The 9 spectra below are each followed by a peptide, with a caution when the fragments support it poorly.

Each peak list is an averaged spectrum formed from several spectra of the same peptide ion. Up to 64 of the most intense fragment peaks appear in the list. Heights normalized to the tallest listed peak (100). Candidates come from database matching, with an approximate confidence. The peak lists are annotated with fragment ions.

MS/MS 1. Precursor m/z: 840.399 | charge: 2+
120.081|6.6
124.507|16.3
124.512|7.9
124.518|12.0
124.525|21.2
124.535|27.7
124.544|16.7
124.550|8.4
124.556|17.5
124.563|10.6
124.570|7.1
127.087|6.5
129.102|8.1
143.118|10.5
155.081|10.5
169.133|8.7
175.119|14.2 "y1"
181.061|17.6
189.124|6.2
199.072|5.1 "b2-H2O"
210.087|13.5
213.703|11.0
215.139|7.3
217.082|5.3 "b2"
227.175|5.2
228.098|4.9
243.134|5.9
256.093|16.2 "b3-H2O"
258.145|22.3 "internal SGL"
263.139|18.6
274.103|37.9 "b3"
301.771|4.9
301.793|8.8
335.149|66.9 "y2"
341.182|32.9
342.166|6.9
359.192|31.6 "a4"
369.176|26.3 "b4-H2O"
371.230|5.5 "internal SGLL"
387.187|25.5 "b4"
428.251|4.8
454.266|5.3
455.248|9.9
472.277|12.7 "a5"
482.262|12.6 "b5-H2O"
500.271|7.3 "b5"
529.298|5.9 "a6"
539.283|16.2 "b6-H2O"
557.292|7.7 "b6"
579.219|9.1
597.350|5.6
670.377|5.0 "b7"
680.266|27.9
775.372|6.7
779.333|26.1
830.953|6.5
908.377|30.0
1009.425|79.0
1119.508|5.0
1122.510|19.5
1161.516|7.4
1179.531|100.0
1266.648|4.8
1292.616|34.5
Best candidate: ESGLLGLTEVTS[+43.0058]DC[+57.0215]R [99%]

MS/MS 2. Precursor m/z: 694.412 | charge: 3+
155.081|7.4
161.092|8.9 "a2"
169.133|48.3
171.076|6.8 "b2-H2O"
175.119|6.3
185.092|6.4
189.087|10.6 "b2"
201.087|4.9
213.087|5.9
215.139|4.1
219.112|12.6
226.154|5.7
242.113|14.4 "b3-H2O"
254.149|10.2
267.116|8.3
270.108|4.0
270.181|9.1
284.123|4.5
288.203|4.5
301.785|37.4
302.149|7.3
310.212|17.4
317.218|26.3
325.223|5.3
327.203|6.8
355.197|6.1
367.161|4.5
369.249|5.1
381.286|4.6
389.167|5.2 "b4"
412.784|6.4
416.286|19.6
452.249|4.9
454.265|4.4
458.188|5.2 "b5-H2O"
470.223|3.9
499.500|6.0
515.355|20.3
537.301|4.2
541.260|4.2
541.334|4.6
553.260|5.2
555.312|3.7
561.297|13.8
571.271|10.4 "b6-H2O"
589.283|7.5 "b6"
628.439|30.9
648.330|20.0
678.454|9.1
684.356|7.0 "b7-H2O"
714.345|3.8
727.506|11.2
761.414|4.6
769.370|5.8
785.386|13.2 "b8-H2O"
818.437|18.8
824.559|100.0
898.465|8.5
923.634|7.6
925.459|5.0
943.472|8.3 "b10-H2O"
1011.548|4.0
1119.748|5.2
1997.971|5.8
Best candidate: TSAESILTTGPVVPVIVVK[+43.0058]K [35%]; alternatively TSAESILTTGPVVPVIVVKK[+43.0058] [25%]
The doubt is over which residue is modified.

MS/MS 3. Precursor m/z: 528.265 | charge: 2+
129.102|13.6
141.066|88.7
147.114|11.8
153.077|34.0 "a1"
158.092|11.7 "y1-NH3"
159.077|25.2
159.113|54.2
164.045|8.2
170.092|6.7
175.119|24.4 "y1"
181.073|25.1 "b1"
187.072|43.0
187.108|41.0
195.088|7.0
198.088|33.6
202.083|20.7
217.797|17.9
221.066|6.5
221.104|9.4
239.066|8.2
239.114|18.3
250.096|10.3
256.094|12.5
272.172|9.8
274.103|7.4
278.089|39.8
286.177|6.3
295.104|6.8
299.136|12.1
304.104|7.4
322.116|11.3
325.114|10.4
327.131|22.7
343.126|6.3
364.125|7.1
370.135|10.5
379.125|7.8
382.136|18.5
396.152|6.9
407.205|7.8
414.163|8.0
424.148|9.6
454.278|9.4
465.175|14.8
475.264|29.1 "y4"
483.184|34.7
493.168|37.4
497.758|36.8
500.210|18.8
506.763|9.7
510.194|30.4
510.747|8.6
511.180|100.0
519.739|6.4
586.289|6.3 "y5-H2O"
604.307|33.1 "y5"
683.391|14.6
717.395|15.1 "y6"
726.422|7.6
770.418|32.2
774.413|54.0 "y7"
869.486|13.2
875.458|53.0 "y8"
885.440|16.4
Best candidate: [+43.0058]-HTGLETQAR [99%]

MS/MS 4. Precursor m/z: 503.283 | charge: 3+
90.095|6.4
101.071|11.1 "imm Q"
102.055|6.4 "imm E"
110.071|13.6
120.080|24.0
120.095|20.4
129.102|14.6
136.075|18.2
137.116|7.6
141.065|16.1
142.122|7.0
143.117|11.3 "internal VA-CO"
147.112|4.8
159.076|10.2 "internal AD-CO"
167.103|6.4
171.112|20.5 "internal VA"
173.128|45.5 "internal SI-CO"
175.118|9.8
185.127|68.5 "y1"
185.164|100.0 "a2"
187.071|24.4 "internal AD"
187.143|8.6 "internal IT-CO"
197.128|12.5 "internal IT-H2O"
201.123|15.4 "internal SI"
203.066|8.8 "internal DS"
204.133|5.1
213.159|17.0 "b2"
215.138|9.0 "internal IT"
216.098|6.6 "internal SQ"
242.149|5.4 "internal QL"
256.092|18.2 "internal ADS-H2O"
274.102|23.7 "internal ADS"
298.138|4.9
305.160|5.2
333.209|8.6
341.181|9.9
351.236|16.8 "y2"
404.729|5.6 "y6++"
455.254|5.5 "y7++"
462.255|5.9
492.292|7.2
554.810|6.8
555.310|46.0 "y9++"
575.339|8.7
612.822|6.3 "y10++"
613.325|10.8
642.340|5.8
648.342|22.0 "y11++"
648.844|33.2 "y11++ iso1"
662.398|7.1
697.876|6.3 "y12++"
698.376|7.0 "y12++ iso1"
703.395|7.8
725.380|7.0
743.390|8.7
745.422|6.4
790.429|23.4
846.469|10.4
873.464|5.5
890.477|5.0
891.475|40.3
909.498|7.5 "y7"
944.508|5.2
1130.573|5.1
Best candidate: LVADSITSQLER[+10.0083]R[+10.0083] [99%]

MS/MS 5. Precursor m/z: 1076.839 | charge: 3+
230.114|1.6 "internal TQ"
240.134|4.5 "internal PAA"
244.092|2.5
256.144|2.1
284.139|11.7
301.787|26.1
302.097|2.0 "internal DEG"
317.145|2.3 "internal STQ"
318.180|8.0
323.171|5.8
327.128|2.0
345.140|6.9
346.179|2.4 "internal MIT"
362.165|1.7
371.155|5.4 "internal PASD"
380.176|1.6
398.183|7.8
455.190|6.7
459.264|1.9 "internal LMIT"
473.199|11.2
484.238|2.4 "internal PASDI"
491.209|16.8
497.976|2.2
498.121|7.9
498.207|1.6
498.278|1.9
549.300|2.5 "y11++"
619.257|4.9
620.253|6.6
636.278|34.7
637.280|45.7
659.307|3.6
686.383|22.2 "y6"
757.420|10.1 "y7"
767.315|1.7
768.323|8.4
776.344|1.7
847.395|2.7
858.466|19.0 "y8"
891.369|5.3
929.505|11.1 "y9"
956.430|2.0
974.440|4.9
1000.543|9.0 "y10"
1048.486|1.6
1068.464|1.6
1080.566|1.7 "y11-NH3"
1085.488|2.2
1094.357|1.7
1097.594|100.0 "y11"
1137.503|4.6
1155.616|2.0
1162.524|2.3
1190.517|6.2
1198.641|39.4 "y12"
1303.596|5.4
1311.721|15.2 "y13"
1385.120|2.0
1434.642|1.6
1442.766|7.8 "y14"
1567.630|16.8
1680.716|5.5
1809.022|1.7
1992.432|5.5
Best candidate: SSTQPASDIY[+79.9663]EDEGILMITPAATAPELTAR [50%]; alternatively S[+79.9663]STQPASDIYEDEGILMITPAATAPELTAR [20%]; alternatively SST[+79.9663]QPASDIYEDEGILMITPAATAPELTAR [10%]
The doubt is over which residue is modified.

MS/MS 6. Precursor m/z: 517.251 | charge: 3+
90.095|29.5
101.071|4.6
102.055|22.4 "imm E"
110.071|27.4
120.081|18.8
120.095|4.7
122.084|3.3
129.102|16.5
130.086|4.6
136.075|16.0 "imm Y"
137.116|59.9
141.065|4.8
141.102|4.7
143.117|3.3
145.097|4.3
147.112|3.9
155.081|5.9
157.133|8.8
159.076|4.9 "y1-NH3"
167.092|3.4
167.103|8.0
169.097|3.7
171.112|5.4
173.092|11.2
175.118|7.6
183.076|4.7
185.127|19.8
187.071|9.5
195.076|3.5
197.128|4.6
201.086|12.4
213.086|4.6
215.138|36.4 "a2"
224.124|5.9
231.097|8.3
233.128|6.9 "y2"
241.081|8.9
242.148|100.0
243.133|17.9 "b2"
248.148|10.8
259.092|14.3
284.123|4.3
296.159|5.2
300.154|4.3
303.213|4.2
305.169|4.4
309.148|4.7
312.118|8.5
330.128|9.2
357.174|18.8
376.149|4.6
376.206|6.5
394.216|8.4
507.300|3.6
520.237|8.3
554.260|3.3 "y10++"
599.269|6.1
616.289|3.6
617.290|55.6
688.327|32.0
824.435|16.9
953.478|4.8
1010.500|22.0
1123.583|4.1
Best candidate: IEEALGEK[+0.9840]APYN[+0.9840]GR[+0.9840] [60%]; alternatively AVM[+15.9949]SAVNMLPESER [20%]
The fragments do not clearly separate these candidates.

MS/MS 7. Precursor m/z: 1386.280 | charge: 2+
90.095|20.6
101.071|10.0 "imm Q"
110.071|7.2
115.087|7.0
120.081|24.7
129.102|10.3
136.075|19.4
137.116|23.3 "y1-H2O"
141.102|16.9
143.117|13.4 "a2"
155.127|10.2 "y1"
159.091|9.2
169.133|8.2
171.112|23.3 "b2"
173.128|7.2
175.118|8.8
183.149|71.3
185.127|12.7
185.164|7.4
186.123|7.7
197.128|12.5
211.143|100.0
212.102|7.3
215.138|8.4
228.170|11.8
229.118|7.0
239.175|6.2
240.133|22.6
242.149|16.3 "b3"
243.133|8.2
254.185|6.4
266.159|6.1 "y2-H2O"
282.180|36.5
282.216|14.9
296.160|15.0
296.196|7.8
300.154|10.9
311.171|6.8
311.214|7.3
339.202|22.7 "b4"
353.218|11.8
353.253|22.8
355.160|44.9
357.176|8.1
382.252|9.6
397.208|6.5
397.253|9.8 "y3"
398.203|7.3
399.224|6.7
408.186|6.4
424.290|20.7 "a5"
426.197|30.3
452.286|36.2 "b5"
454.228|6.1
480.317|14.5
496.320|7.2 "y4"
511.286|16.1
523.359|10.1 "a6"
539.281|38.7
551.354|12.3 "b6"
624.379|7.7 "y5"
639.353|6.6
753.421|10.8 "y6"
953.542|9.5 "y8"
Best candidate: AVAPLVPAADALVLDSTTLSIEQVIEK[+8.0142] [90%]

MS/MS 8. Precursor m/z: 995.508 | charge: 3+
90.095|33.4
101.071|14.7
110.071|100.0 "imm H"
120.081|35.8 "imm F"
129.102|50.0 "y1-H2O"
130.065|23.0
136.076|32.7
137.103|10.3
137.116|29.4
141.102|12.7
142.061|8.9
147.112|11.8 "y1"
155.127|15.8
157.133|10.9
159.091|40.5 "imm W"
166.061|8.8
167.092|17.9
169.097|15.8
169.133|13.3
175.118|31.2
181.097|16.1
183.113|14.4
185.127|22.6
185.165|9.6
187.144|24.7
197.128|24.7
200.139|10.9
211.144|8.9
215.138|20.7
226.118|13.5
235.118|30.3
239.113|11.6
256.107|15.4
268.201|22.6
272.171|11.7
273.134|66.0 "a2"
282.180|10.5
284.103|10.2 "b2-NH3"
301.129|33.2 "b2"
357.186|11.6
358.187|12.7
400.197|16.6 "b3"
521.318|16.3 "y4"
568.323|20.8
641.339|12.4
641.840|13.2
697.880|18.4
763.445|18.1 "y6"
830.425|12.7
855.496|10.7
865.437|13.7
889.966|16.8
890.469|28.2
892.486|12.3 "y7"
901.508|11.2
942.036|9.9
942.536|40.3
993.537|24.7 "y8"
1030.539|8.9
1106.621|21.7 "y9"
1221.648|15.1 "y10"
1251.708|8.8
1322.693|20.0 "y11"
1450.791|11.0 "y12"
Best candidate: NWVM[+57.0215]IPHVTHFDKTDITELEAFRK [45%]; alternatively NWVMIPH[+57.0215]VTHFDKTDITELEAFRK [20%]; alternatively NWVMIPHVTH[+57.0215]FDKTDITELEAFRK [20%]
The doubt is over which residue is modified.

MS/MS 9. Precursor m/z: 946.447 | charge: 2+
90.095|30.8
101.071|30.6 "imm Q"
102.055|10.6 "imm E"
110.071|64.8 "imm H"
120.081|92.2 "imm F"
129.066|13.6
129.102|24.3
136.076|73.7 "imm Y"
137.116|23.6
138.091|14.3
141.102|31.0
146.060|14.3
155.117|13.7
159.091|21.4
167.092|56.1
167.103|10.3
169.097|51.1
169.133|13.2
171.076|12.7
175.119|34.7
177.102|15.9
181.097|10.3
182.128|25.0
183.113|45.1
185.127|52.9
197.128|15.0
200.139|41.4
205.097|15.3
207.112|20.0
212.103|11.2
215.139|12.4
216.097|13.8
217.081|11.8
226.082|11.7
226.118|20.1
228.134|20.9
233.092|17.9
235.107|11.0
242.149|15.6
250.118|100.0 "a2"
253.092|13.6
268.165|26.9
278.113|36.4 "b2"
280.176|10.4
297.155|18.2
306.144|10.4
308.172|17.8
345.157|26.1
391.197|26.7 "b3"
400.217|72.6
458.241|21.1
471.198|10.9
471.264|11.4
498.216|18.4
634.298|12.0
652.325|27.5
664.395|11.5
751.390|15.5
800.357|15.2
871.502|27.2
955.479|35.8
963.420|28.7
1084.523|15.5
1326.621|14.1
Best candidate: NYLQNQEGFVH[+57.0215]IC[+57.0215]R[+57.0215] [50%]; alternatively NYLQNQE[+57.0215]GFVHIC[+57.0215]R[+57.0215] [10%]
The doubt is over which residue is modified.

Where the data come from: Organism(s): Escherichia coli. The fragmentation method was HCD.